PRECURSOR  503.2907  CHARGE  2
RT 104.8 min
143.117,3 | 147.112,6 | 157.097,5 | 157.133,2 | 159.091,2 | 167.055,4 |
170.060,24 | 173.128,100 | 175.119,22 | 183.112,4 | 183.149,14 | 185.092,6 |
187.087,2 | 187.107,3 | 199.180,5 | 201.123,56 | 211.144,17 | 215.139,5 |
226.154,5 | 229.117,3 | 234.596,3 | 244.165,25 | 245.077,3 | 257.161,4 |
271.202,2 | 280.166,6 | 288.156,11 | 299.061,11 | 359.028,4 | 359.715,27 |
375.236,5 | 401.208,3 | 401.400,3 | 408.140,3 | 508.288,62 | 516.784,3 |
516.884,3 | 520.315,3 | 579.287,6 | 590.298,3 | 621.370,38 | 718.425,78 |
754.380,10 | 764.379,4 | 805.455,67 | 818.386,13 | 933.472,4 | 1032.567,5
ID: SLSPLFSVR [near certain, 99%]
Modified residues: none; Elemental formula: C46H76N12O13; Monoisotopic mass: 1004.5655 Da; Backbone bonds with an ion: 5 of 8; Protein match: Zn-dependent protease (B9G79_14955, A0A1Z3NDL9); Position in protein: 271-279; Taxon: Bdellovibrio bacteriovorus; Stretches of unproven order: S1-L2, F6-V8
Explained peaks:
157.097  int(SP-CO)
173.128  a2
175.119  y1
183.112  b2-H2O
183.149  int(PL-CO)
185.092  int(SP)
187.107  int(SV)
201.123  b2
211.144  int(PL)
257.161  y2-NH3
288.156  b3
359.715  y6 2+
508.288  y4
621.370  y5
718.425  y6
805.455  y7

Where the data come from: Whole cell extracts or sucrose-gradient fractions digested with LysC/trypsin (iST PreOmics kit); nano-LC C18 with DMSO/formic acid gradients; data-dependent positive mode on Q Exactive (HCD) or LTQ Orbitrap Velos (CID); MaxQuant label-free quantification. Sample conditions: organism: Bdellovibrio bacteriovorus; material: cells; extract: whole cell extract; method: Q Exactive, HCD, 120 min gradient. Protease: trypsin. The technique used to fragment the peptides was HCD.